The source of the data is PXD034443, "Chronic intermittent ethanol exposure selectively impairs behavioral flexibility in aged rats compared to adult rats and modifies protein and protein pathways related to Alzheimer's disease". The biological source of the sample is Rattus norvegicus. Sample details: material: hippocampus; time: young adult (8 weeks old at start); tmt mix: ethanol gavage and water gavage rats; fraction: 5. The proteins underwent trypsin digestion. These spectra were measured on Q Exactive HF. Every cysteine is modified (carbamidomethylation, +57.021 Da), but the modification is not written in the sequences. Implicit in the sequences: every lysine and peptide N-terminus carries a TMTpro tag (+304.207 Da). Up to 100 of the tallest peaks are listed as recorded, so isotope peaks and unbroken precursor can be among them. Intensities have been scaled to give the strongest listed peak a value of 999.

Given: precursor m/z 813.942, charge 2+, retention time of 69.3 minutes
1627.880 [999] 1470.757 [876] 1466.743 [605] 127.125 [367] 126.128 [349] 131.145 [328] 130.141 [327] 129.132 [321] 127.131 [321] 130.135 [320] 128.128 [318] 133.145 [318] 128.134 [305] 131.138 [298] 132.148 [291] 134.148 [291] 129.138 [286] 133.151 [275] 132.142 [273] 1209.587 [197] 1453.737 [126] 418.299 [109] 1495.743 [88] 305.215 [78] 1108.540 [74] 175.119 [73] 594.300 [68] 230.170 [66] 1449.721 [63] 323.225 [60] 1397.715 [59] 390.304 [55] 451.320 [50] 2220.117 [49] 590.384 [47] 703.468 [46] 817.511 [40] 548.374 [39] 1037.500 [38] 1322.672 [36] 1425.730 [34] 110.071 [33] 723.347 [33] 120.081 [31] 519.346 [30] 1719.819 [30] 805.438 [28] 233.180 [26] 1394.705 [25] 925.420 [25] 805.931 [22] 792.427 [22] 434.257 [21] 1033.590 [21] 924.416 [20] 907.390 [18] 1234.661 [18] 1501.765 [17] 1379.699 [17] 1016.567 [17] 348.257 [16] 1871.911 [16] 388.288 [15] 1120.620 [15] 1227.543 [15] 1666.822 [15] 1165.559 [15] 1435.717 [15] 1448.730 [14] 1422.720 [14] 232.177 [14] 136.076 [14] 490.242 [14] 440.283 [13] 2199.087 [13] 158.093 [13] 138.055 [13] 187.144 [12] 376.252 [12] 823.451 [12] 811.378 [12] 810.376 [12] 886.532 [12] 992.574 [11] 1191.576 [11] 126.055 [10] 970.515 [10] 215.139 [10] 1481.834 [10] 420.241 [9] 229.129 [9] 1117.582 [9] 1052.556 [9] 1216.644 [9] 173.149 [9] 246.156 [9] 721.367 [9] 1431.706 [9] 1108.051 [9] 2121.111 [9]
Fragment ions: 120.081: Imm-F, 126.128: tag reporter, 127.125: tag reporter, 127.131: tag reporter, 128.128: tag reporter, 128.134: tag reporter, 129.132: tag reporter, 129.138: tag reporter, 130.135: tag reporter, 130.141: tag reporter, 131.138: tag reporter, 131.145: tag reporter, 132.142: tag reporter, 132.148: tag reporter, 133.145: tag reporter, 133.151: tag reporter, 134.148: tag reporter, 158.093: y1-NH3, 175.119: y1, 229.129: y2-NH3, 246.156: y2, 305.215: intact tag, 390.304: a1, 418.299: b1, 490.242: y4-NH3, 519.346: b2, 590.384: b3, 594.300: y5, 703.468: b4, 723.347: y6, 810.376: y7, 811.378: y7 isotope, 817.511: b5, 886.532: b6-H2O, 907.390: y8-NH3, 924.416: y8, 1016.567: b7-NH3, 1033.590: b7, 1037.500: y9, 1108.540: y10, 1120.620: b8, 1191.576: y11-H2O, 1209.587: y11, 1216.644: b9-H2O, 1234.661: b9
Suggested sequence: ITALNSESNFAR
Chance of being right: 99%
Other possibilities: none
Modified residues: only the fixed ones | Molecular formula: C64[13C]7H116N18[15N]2O23 | Intensity explained: 62% | Cleavages seen: 11 of 11 | Measured neutral mass: 1625.869 Da | Cleavage: one end was not made by the enzyme | Residues whose order the peaks leave open: none